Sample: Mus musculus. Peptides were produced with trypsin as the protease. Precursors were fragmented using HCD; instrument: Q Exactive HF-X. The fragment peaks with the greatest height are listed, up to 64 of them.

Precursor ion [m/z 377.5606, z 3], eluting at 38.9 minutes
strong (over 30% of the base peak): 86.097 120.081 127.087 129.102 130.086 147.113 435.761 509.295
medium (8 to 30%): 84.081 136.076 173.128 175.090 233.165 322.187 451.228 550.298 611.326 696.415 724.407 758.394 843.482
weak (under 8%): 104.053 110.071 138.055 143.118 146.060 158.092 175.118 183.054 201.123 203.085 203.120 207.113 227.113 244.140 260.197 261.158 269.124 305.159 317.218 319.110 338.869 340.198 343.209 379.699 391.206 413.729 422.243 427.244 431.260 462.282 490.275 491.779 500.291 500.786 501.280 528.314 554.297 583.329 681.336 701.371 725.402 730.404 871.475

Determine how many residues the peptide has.
10 residues.

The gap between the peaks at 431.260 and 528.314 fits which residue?
The gap comes to 97.054. The residue that fits is proline (P), residue mass 97.053.

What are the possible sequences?
LFSRVPNGLK
Estimated confidence: 0.99
Other candidates: none close

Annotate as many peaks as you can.
K-NH3 immonium: 84.081
L/I immonium: 86.097
F immonium: 120.081
y1-H2O: 129.102
y1-NH3: 130.086
y1: 147.113
a2: 233.165
b4-NH3 2+: 244.140
y2: 260.197
b2: 261.158
internal-PNG: 269.124
y3: 317.218
internal-SRV: 343.209
internal-FSR: 391.206
y4: 431.260
y8 2+: 435.761
internal-FSRV: 490.275
y9-H2O 2+: 500.291
y9-NH3 2+: 500.786
y9 2+: 509.295
y5: 528.314
a8: 843.482
b8: 871.475